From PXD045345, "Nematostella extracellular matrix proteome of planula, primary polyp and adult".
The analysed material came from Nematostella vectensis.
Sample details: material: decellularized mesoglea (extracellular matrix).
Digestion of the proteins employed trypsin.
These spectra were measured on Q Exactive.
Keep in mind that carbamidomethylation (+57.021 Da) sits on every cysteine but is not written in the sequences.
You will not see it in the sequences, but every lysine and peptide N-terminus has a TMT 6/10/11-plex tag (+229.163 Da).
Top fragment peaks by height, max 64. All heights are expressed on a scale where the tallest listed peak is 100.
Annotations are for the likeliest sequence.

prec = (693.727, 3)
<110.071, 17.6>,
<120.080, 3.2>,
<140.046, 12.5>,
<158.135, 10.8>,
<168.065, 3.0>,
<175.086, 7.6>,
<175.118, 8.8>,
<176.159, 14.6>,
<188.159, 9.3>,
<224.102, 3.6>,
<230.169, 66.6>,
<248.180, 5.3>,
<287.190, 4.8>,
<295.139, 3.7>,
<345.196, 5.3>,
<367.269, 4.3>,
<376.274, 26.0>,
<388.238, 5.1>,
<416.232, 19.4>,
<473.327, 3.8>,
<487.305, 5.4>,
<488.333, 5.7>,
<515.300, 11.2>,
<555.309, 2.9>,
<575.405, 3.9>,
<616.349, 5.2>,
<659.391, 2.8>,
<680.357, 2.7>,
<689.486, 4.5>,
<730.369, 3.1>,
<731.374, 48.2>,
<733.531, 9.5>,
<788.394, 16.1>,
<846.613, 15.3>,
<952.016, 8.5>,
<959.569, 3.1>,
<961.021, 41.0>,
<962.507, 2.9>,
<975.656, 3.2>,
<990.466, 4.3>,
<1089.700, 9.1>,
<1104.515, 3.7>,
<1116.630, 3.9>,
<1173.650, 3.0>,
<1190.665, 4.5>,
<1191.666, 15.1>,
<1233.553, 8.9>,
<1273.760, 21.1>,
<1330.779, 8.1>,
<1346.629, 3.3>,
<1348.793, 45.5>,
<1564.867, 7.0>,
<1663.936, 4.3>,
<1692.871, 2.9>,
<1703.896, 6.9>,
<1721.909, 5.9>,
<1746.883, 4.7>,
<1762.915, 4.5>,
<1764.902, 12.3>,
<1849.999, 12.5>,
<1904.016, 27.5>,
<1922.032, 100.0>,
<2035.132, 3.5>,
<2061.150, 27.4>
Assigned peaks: y1 +K at 376.27 | y2 +K at 733.53 | y2^2 at 367.27 | y3 +I at 846.61 | y4 +E at 975.66 | y4^2 at 488.33 | y5 +N at 1089.70 | y7 +GW[Oxidation] at 1348.79 | y9 +TD at 1564.87 | y10 +V at 1663.94 | b1 +G at 287.19 | b2 +E at 416.23 | b3 +V at 515.30 | b4 +T at 616.35 | b5 +D at 731.37 | b6 +G at 788.39 | b7 +W[Oxidation] at 990.47 | b8 +N at 1104.52 | b9 +E at 1233.55 | b10 +I at 1346.63 | b11 +K at 1703.90 | y6-H2O at 1273.76 | y7-H2O at 1330.78 | a2 at 388.24 | a3 at 487.31 | tag ion at 230.17
Top candidate: GEVTDGW[Oxidation]NEIKK - 0.90
Mods: oxidation on W7
Molecular formula: C84[13C]12H154N19[15N]3O28
Calculated mass: 2078.1617 Da
Intensity explained: 47%
Protein match: ADF-H domain-containing protein (NEMVEDRAFT_v1g236923, A7S4X7)
Species: Nematostella vectensis
Stretches of unproven order: none